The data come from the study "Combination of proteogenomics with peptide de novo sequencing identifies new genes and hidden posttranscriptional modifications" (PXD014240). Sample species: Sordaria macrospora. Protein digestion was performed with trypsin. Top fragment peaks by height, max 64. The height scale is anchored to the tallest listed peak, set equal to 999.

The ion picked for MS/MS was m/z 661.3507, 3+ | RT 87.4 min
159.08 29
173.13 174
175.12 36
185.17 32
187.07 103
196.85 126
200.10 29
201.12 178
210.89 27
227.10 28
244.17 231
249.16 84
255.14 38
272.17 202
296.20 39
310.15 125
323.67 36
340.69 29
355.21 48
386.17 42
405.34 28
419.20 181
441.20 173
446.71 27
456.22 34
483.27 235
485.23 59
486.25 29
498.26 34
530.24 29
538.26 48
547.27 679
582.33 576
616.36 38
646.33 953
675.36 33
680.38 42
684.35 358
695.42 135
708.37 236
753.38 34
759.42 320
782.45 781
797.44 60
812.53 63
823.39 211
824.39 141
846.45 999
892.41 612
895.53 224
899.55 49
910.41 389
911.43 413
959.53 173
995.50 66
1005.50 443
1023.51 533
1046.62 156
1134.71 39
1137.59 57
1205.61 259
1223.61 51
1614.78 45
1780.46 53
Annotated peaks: 846.45 y7; 646.33 y5; 782.45 y7-CH4SO; 547.27 y4; 892.41 b9-H2O; 582.33 y5-CH4SO; 1023.51 b10; 1005.50 b10-H2O; 910.41 b9; 759.42 y6; 1205.61 b12-H2O; 708.37 b7; 895.53 y8-CH4SO; 823.39 b8; 272.17 y2; 419.20 y3; 201.12 int SL; 173.13 int SL-CO; 959.53 y8; 695.42 y6-CH4SO; 310.15 b3; 1223.61 b12; 538.26 b5; 355.21 y3-CH4SO; 255.14 y2-NH3; 323.67 y5(2+); 175.12 y1; 530.24 y4-NH3; 446.71 b9-H2O(2+)
What it could be:
  ATHLDGLDSLLSIVQM(ox)PR, probability 0.99
Modifications: oxidation on M16
Elemental formula: C85H144N24O28S
Theoretical neutral mass: 1981.0303 Da
Explained intensity: 74%
Bonds covered: 13 of 17
Protein match: Phosphoribosylaminoimidazole carboxylase (SMACR_02914, A0A8S9A0F3)
Protein positions: 546-563